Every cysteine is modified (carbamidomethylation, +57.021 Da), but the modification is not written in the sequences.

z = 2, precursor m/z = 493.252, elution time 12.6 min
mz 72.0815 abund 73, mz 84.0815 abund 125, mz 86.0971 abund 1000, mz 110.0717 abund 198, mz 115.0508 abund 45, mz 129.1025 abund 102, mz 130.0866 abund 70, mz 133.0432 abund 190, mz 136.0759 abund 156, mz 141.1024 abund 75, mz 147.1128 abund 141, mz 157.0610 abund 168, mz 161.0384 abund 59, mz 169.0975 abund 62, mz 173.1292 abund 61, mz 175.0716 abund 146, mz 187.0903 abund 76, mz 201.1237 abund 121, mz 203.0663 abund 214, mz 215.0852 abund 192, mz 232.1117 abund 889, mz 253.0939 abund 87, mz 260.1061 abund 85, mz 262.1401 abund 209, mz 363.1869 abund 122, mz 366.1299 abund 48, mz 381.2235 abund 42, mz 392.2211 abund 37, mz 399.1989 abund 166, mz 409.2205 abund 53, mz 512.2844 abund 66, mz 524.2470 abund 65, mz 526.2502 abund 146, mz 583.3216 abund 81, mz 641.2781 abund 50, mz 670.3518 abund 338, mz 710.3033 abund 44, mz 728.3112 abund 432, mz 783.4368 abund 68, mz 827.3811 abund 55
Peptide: SDISALHDK - 99%
Formula: C41H68N12O16; Theoretical neutral mass: 984.4876 Da; Matched intensity: 52%; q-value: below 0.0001; Precursor neutral mass: 984.489 Da; Order taken from the database: S1-D2
Annotated peaks: y1 (147.1128) | y2 (262.1401) | y3 (399.1989) | y4 (512.2844) | y5 (583.3216) | y6 (670.3518) | y7 (783.4368) | y7²⁺ (392.2211) | b2 (203.0663) | y1-H2O (129.1025) | y1-NH3 (130.0866) | a2 (175.0716) | int. IS-CO (173.1292) | int. IS (201.1237) | int. HD (253.0939) | int. SALH (409.2205) | imm K-NH3 (84.0815) | imm L/I (86.0971) | imm H (110.0717)
Probably mixed in: CVSDYTDK/2 at m/z 494.21, with b2 (260.1061) | y3 (363.1869) | y4 (526.2502) | y5 (641.2781) | y6 (728.3112) | y7 (827.3811)

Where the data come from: Cleavage enzyme: trypsin. Fragmented using HCD.